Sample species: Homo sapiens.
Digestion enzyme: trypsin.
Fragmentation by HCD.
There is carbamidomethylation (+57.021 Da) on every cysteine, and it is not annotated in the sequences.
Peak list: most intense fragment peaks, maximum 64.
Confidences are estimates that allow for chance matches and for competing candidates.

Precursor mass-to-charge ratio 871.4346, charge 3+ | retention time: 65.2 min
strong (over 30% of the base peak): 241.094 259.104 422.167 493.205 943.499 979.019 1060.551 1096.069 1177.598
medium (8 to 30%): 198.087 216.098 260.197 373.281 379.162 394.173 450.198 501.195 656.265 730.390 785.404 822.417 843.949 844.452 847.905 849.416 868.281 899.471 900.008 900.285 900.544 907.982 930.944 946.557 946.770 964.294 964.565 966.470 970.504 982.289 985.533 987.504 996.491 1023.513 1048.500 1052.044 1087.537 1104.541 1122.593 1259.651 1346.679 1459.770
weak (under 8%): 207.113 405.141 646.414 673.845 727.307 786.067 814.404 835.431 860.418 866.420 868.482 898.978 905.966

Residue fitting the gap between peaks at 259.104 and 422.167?
Spacing 163.063 -> tyrosine (Y), residue mass 163.063.

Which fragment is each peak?
y2 = 260.197; y3 = 373.281; y6 = 646.414; y9 = 985.533; y10 = 1122.593; y11 = 1259.651; y12 = 1346.679; y12^2 = 673.845; y13 = 1459.770; y13^2 = 730.390; y15^2 = 843.949; y16^2 = 907.982; y17^2 = 943.499; y18^2 = 979.019; y19^2 = 1060.551; y20^2 = 1096.069; y21^2 = 1177.598; y21^3 = 785.404; b2 = 259.104; b3 = 422.167; b4 = 493.205; b5 = 656.265; b6 = 727.307; y15-NH3^2 = 835.431; y16-H2O^2 = 898.978; y16-NH3^2 = 899.471; y18-NH3^2 = 970.504; y19-NH3^2 = 1052.044; b2-H2O = 241.094; b3-NH3 = 405.141; a3 = 394.173; y15^2+i = 844.452

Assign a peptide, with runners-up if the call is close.
[Carbamyl]-SQYAYAAQNLLSHHDSHSSVILK
Certainty: confident, 99%
Runners-up: none